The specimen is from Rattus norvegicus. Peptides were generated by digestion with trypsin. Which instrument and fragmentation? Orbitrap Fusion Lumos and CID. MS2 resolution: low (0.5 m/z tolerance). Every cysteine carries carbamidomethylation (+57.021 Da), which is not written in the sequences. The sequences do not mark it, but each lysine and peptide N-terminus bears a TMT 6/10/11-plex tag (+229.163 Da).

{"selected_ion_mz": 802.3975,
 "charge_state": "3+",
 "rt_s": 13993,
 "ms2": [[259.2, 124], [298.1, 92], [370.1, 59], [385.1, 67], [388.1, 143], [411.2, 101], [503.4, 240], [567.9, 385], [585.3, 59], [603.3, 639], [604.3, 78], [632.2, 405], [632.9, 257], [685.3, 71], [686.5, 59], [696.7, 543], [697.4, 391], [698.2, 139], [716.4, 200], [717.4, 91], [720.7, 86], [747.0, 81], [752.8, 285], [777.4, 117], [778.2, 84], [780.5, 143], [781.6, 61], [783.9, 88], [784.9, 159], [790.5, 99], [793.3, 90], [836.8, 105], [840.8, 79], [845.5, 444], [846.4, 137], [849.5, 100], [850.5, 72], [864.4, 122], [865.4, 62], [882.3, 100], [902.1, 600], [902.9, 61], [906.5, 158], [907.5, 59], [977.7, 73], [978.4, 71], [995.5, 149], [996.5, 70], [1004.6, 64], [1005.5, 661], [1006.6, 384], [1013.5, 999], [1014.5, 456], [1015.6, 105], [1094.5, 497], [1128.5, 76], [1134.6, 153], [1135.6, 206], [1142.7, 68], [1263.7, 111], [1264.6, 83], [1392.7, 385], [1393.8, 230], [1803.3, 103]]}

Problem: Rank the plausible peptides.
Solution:
#1 LIDDYGVEEEPAELPEGTSL	confident, 99%

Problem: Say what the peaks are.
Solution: b7(2+) (503.4); b8(2+) (567.9); y6-H2O (585.3); y6 (603.3); y6+i (604.3); b10(2+) (696.7); y7 (716.4); y7+i (717.4); y8 or b13(2+) (845.5); b5 (849.5); b14(2+) (902.1); b6 (906.5); b6+i (907.5); y10-H2O (995.5); y10-H2O+i (996.5); b7 (1005.5); b7+i (1006.6); y10 (1013.5); y10+i (1014.5); b18(2+) (1094.5); b19-H2O(2+) (1128.5); b8 (1134.6); y11 (1142.7); b9 (1263.7); b9+i (1264.6); b10 (1392.7); b10+i (1393.8)

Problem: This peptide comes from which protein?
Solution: Transcriptional activator protein Pur-alpha (Fragments) (Pura, P86252), residues 88 to 107 (not unique: other genes encoding it, 1).

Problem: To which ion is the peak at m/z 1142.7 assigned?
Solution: That peak, m/z 1142.7, is y11: the last 11 residues (EPAELPEGTSL), charge 1+.